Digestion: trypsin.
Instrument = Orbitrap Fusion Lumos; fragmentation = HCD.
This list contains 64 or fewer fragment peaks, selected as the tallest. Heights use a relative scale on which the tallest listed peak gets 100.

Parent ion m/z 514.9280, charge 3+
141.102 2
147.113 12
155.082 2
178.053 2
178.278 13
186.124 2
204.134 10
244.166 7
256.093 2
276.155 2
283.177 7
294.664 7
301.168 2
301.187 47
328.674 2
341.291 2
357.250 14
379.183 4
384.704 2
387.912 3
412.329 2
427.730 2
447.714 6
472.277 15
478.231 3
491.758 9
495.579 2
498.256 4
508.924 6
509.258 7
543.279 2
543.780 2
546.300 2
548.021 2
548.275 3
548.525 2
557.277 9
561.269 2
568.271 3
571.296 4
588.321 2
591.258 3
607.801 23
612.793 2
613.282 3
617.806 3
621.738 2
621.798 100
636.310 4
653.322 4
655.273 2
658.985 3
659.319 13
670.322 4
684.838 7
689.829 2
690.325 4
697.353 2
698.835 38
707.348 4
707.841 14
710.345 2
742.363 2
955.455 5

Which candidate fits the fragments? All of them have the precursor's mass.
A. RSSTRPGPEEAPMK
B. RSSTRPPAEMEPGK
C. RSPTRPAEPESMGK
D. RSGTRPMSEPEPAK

Choice B (RSSTRPPAEMEPGK). How many b and y ions does each candidate match? 6 for A, 13 for B, 4 for C and 5 for D.

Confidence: 99%
Marked peaks: 621.80: b11++ | 301.19: y3 | 698.84: b13++ | 147.11: y1 | 204.13: y2 | 557.28: b10++ | 491.76: b9++ | 509.26: prec-NH3+++ | 294.66: b5++ | 684.84: y13-H2O++ | 283.18: y3-H2O | 508.92: prec-H2O+++ | 955.46: y9 | 571.30: b5-NH3 | 690.33: b13-H2O++ M+1 | 670.32: b12++ | 613.28: b11-NH3++ | 548.28: b10-H2O++ | 478.23: y9++ | 155.08: int. PG | 689.83: b13-H2O++ | 588.32: b5 | 612.79: b11-H2O++ | 561.27: y5 | 186.12: y2-H2O | 655.27: int. PPAEME